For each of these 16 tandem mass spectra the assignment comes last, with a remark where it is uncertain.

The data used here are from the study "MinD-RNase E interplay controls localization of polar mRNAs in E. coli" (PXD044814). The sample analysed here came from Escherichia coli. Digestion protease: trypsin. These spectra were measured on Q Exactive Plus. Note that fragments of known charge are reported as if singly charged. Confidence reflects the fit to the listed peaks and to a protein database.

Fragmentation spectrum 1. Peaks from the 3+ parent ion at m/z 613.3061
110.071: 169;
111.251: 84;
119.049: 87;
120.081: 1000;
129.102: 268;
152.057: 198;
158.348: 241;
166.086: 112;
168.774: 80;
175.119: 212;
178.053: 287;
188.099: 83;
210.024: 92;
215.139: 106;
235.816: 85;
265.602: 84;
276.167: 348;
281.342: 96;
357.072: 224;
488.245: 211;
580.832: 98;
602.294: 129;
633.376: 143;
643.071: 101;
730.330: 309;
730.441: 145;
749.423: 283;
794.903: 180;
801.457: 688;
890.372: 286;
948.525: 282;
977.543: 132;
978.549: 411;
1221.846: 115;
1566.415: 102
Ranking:
- RLFVVDAFC[+57.0215]GANPDTR 0.90
PTMs: carbamidomethylation on C9
Theoretical neutral mass: 1836.8941 Da
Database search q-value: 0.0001
From protein: Phosphoenolpyruvate carboxykinase (ATP) (pckA, Q8X733)
Protein positions: 117-132
Marked peaks:
y1 175.119
y2 276.167
y4 488.245
y5 602.294
y8 890.372
b7 801.457
b8 948.525
F immonium 120.081

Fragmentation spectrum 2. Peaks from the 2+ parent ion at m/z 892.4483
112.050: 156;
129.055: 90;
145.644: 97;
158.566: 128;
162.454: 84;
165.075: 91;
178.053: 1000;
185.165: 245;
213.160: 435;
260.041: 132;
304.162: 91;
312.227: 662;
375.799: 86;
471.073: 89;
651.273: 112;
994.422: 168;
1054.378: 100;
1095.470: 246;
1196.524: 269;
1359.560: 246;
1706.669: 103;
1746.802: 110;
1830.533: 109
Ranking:
- IVVIYTTGSQATMDER 0.99
PTMs: none
Theoretical neutral mass: 1782.8822 Da
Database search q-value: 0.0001
From protein: Beta-lactamase (blaTEM-1, Q4AE67)
Protein positions: 256-271
Marked peaks:
y2 304.162
y5 651.273
y9 994.422
y10 1095.470
y11 1196.524
b2 213.160
b3 312.227
a2 185.165

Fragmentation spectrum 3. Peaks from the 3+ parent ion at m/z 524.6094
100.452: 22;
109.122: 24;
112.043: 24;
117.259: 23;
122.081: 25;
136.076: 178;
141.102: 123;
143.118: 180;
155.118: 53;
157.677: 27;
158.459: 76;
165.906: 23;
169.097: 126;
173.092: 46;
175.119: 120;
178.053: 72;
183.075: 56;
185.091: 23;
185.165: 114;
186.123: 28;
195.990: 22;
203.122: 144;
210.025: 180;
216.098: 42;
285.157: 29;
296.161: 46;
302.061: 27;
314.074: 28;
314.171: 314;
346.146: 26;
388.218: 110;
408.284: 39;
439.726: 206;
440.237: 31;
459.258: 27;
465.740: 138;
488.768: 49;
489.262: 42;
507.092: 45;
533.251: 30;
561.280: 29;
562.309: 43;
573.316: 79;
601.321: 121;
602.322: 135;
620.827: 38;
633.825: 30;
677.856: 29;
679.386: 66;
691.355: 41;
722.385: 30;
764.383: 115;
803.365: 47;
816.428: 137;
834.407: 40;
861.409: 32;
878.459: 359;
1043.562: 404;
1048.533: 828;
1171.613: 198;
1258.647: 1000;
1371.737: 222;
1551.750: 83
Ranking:
- EAISQLQASESPRR 0.90
PTMs: none
Theoretical neutral mass: 1570.8063 Da
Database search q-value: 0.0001
From protein: Release factor glutamine methyltransferase (prmC, P0ACC1)
Protein positions: 9-22
Marked peaks:
y1 175.119
y8 2+ 465.740
y9 1043.562
y10 1171.613
y11 1258.647
y12 1371.737
b3 314.171
y11-H2O 2+ 620.827
y12-NH3 2+ 677.856
b2-H2O 183.075
b3-H2O 296.161
a2 173.092

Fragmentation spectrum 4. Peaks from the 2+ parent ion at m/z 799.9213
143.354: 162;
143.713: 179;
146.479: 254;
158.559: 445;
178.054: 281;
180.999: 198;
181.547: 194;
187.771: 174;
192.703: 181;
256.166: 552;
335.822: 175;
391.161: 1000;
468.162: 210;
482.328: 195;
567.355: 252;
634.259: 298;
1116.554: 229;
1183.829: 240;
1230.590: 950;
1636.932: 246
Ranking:
- VGVINGAEQDVAEVAK 0.60
Marked peaks:
y11 1116.554
y12 1230.590
b3 256.166

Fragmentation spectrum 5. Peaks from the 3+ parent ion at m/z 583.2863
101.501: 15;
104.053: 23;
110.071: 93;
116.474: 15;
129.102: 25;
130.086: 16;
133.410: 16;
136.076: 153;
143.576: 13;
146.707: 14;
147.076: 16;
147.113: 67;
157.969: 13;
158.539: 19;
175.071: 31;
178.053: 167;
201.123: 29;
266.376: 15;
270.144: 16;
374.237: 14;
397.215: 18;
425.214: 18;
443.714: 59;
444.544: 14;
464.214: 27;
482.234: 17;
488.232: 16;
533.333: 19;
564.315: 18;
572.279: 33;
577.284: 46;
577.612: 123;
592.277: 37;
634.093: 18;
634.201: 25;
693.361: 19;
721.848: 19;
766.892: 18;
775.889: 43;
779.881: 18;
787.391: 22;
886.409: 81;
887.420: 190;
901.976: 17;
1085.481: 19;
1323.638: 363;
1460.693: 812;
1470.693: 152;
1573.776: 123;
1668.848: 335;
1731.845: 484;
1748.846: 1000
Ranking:
- SSIHSYRGPGLEEGMK 0.90
PTMs: none
Theoretical neutral mass: 1746.8359 Da
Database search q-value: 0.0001
From protein: 2-dehydro-3-deoxyphosphooctonate aldolase (kdsA, Q8XDE7)
Protein positions: 64-79
Marked peaks:
y1 147.113
y4 464.214
y12 1323.638
y13 1460.693
y14 1573.776
y14 2+ 787.391
b2 175.071
b4 425.214
b14 1470.693
y1-H2O 129.102
y1-NH3 130.086
y13-H2O 2+ 721.848
b3-H2O 270.144
a2 147.076
precursor-H2O 3+ 577.284
precursor-NH3 3+ 577.612
int. SI 201.123
M immonium 104.053
H immonium 110.071
Y immonium 136.076

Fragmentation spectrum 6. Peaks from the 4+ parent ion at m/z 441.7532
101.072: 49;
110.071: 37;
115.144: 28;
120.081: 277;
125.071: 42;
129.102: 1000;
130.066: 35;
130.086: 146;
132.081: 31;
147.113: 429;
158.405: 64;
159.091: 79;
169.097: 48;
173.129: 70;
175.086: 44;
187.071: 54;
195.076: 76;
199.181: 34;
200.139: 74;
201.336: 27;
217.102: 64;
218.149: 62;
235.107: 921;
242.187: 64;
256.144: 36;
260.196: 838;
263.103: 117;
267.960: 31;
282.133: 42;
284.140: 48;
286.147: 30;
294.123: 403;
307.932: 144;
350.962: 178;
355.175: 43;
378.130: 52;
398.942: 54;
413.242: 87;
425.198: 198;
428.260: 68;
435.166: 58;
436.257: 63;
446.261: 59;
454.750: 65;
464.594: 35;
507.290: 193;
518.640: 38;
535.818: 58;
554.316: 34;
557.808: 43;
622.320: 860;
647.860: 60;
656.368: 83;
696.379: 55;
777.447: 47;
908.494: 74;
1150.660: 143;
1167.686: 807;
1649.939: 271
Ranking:
- NPWAKPLRQVQADLK 0.90
PTMs: none
Theoretical neutral mass: 1762.9842 Da
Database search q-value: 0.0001
From protein: Cell division protein DamX (damX, Q8X826)
Protein positions: 414-428
Marked peaks:
y1 147.113
y2 260.196
y4 446.261
y9 2+ 535.818
y10 1167.686
y14 1649.939
y14 4+ 413.242
y1-H2O 129.102
y1-NH3 130.086
y2-H2O 242.187
y10-NH3 1150.660
b2-NH3 195.076
int. PWA 355.175
Q immonium 101.072
W immonium 159.091

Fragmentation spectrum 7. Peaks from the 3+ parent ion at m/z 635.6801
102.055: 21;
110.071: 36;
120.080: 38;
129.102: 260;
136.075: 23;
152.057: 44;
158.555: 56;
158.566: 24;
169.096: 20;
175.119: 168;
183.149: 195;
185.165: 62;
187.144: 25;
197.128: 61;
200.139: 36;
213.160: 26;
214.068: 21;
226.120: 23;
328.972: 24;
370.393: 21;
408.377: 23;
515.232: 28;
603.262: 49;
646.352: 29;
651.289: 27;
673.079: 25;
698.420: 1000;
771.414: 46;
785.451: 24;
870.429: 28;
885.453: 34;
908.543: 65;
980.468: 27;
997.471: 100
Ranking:
- AGPGSLGPVNM[+15.9949]PIPVVIDR 0.60
Marked peaks:
y1 175.119
y6 698.420
y8 908.543
b3 226.120
b11 997.471
b11-NH3 980.468
int. VI-CO 185.165
int. PV 197.128
int. VI 213.160

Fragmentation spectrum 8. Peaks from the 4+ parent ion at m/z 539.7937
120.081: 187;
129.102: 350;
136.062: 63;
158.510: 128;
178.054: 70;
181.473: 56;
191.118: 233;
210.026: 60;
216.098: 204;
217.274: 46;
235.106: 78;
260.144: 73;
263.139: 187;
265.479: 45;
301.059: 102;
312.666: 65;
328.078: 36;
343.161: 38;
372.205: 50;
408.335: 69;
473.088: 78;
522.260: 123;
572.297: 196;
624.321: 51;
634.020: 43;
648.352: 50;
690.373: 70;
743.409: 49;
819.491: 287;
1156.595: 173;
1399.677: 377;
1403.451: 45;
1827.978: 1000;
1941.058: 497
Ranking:
- TNIIQAQTRVEAAQATERR 0.60
Marked peaks:
y15 3+ 572.297
y16 1827.978
y17 1941.058
b2 216.098
b13-NH3 2+ 690.373

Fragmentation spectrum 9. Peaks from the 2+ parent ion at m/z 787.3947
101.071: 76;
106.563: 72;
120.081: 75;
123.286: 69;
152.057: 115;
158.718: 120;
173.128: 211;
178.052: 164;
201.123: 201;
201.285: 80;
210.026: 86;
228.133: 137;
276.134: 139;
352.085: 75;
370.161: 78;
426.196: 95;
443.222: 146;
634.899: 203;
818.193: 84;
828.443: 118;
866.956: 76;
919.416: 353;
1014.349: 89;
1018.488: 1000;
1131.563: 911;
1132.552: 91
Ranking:
- GSANILVMPNMEAAR 0.60
Marked peaks:
y8 919.416
y9 1018.488
y10 1131.563
b5 443.222
b5-NH3 426.196
int. NI 228.133

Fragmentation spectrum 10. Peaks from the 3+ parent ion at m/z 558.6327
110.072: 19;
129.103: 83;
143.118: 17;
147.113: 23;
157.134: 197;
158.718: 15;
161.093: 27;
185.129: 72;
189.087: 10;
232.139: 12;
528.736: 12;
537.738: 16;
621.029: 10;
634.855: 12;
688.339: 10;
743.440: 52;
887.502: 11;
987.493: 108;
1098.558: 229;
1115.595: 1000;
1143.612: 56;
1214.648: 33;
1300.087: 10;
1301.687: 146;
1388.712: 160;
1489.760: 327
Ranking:
- AITSSAGNQTPEKTLR 0.90
PTMs: none
Theoretical neutral mass: 1672.8744 Da
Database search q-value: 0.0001
From protein: Pyrimidine-specific ribonucleoside hydrolase RihA (rihA, Q8XBL8)
Protein positions: 32-47
Marked peaks:
y6 743.440
y10 1143.612
y11 1214.648
y12 1301.687
y13 1388.712
y14 1489.760
b2 185.129
a2 157.134

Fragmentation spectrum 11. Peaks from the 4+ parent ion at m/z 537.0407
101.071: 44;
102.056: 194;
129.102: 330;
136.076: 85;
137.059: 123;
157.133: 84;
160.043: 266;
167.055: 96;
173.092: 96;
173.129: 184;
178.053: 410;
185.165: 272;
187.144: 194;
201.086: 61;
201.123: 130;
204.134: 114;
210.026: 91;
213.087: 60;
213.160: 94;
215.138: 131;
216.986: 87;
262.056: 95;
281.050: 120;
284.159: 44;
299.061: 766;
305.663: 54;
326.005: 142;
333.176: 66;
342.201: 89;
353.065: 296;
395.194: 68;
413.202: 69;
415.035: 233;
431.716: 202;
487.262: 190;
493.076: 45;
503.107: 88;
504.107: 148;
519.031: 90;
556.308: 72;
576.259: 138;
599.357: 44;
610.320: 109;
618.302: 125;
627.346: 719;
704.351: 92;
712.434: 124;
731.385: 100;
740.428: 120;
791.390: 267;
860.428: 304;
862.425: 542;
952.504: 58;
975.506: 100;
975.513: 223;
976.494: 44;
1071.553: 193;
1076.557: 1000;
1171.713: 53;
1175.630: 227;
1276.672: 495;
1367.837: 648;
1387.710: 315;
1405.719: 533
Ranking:
- AEKINALETVTIASKAGDEGK 0.99
PTMs: none
Theoretical neutral mass: 2144.1325 Da
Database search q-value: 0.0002
From protein: Large ribosomal subunit protein bL9 (rplI, P0A7R3)
Protein positions: 69-89
Marked peaks:
y2 204.134
y3 333.176
y6 576.259
y7 704.351
y8 791.390
y9 862.425
y9 2+ 431.716
y10 975.513
y11 1076.557
y12 1175.630
y13 1276.672
y14 1405.719
b2 201.086
b5 556.308
b6 627.346
b7 740.428
y1-H2O 129.102
y14-H2O 1387.710
b6-NH3 610.320
b6-NH3 2+ 305.663
b9-H2O 952.504
a2 173.092
a7 712.434
int. TV-CO 173.129
int. TI-CO 187.144
int. TV 201.123
int. TI 215.138
E immonium 102.056

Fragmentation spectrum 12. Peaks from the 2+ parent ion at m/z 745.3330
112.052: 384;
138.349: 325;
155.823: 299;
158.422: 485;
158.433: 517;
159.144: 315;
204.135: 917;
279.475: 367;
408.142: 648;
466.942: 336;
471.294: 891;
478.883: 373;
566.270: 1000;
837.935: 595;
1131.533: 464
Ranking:
- ENDPTNSM[+15.9949]NPGIGK 0.60
Marked peaks:
y2 204.135
y5 471.294
y11 1131.533
y11 2+ 566.270

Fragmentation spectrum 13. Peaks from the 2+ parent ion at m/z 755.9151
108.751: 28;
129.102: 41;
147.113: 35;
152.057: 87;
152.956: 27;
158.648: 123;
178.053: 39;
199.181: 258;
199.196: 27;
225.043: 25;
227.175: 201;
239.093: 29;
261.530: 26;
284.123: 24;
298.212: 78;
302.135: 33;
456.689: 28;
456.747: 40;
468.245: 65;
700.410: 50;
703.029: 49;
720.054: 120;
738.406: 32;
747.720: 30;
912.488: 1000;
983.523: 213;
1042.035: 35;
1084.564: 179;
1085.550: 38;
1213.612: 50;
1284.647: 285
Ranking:
- LIAETAPDANNLLR 0.90
PTMs: none
Theoretical neutral mass: 1509.8151 Da
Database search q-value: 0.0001
From protein: ECA polysaccharide chain length modulation protein (wzzE, P0AG01)
Protein positions: 163-176
Marked peaks:
y6 700.410
y8 912.488
y8 2+ 456.747
y9 983.523
y10 1084.564
y11 1213.612
y12 1284.647
b2 227.175
b3 298.212
a2 199.181
int. APD 284.123
int. AET 302.135

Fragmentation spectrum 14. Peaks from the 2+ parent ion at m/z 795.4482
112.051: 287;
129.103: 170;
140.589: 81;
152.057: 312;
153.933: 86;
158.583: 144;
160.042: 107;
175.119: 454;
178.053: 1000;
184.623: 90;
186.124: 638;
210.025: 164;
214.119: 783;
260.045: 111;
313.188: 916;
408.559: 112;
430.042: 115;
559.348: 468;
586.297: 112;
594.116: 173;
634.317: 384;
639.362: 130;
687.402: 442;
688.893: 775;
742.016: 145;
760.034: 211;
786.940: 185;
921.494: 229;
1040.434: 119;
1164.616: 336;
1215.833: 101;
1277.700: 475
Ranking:
- NVVLDKSFGAPTITK 0.90
PTMs: none
Theoretical neutral mass: 1588.8825 Da
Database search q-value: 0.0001
From protein: Chaperonin GroEL (groEL, P0A6F7)
Protein positions: 37-51
Marked peaks:
y5 559.348
y7 687.402
y9 921.494
y11 1164.616
y12 1277.700
y12 2+ 639.362
y13 2+ 688.893
b2 214.119
b3 313.188
y1-H2O 129.103
a2 186.124
precursor-NH3 2+ 786.940

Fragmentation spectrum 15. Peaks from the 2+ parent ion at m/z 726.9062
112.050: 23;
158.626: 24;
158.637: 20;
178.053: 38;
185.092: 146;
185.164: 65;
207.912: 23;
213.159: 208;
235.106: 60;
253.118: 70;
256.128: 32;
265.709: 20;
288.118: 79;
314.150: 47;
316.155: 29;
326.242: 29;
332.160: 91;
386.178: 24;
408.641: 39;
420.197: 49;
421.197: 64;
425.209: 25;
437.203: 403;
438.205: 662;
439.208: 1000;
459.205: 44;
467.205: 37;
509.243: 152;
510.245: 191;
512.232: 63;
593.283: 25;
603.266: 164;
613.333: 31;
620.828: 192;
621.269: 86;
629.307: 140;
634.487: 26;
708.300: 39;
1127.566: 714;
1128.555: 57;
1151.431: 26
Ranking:
- IVLPEGDEPRTVK 0.60
Marked peaks:
y10 1127.566
y11 2+ 620.828
b2 213.159
b3 326.242
a2 185.164

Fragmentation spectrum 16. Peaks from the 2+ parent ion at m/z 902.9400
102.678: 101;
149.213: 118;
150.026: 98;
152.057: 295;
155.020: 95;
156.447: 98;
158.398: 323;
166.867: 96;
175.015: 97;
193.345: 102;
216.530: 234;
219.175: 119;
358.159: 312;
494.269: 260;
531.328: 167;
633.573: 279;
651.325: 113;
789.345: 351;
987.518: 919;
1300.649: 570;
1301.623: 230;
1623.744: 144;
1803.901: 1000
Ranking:
- VEEFPSEPPFDGVISR 0.90
PTMs: none
Theoretical neutral mass: 1803.8679 Da
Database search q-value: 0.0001
From protein: Ribosomal RNA small subunit methyltransferase G (rsmG, P0A6U7)
Protein positions: 124-139
Marked peaks:
y5 531.328
y9 987.518
y9 2+ 494.269
y12 1300.649
b3 358.159